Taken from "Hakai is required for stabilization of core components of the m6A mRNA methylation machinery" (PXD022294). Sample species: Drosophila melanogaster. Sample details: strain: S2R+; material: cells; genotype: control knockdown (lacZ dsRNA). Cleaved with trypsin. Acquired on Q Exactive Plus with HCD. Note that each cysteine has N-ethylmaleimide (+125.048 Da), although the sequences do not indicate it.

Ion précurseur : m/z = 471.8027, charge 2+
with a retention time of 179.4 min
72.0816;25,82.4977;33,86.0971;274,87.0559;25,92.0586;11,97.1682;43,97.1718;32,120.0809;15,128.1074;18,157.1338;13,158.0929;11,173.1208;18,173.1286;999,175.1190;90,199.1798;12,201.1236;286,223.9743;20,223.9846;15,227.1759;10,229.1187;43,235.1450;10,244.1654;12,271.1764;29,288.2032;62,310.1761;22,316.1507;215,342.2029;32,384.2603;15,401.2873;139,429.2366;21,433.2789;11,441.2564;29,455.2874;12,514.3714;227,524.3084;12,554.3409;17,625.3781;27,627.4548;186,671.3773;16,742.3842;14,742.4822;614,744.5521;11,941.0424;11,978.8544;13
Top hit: SLDLLILR - 0.99
Modifications: none; Chemical formula: C43H79N11O12; Calculated monoisotopic mass: 941.5910 Da; Error: -0.1 ppm; Intensity explained: 88%; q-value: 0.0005; Species: Drosophila melanogaster; Neutral mass: 941.591 Da; Order not fixed by the main ion series: S1-L2
Annotation: 175.1190 -> y1, 288.2032 -> y2, 401.2873 -> y3, 514.3714 -> y4, 627.4548 -> y5, 742.4822 -> y6, 201.1236 -> b2, 316.1507 -> b3, 429.2366 -> b4, 158.0929 -> y1-NH3, 271.1764 -> y2-NH3, 384.2603 -> y3-NH3, 524.3084 -> b5-H2O, 173.1286 -> a2, 199.1798 -> internal LL-CO, 227.1759 -> internal LL, 229.1187 -> internal LD, 342.2029 -> internal LDL, 455.2874 -> internal LDLL, 86.0971 -> L/I immonium